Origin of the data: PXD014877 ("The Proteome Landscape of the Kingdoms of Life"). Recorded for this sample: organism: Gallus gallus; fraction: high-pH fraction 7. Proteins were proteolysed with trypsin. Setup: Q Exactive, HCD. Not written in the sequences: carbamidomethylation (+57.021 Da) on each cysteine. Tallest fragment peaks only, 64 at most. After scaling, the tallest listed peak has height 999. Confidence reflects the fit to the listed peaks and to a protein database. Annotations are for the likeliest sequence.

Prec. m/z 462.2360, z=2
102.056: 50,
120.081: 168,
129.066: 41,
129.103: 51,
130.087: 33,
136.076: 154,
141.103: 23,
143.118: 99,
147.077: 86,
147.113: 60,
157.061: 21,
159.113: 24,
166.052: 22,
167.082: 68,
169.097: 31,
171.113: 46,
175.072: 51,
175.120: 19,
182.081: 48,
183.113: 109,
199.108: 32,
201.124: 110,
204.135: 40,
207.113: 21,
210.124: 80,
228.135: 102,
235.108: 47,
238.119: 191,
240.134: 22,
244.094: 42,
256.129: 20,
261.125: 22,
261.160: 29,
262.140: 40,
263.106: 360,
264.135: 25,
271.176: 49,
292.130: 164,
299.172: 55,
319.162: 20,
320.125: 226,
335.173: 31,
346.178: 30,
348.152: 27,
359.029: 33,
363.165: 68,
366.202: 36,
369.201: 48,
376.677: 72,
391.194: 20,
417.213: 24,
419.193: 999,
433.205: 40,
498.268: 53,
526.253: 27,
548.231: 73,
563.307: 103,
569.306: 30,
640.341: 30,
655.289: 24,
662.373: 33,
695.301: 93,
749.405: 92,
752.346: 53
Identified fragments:
y1-H2O: 129.103
y1-NH3: 130.087
a2: 147.077
y1: 147.113
b2-H2O: 157.061
b2: 175.072
b3-H2O: 244.094
y2: 262.140
y7-H2O++: 366.202
y5: 563.307
y6: 662.373
y7: 749.405
Call: SSSVTSIDK
Confidence: 0.85
Alternative assignments: something unlisted (prob. 0.15)
Modified residues: none | Elemental formula: C37H66N10O17 | Theoretical neutral mass: 922.4607 Da | Error: -3.6 ppm | Cleavages seen: 5 of 8 | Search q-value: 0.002